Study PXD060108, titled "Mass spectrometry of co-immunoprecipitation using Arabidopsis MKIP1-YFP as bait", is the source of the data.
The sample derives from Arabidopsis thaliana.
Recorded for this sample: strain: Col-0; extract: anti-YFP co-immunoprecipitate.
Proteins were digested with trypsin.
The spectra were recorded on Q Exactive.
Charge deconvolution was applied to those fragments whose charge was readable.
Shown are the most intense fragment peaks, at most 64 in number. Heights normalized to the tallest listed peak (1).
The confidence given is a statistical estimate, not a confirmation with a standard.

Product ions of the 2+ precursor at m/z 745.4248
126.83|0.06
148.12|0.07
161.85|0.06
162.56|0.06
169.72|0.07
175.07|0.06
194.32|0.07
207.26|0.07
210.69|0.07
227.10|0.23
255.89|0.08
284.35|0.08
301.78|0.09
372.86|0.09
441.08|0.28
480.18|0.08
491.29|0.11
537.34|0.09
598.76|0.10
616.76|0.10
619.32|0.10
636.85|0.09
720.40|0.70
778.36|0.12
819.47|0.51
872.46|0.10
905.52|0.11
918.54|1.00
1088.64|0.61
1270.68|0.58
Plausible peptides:
* SSVGAGIVVPTSLFR: 90%
PTMs: none; Precursor error: +3.4 ppm; Intensity explained: 49%
Fragment assignments:
* 918.54 = y(8)
* 720.40 = y(6)
* 1088.64 = y(10)
* 819.47 = y(7)
* 175.07 = b(2)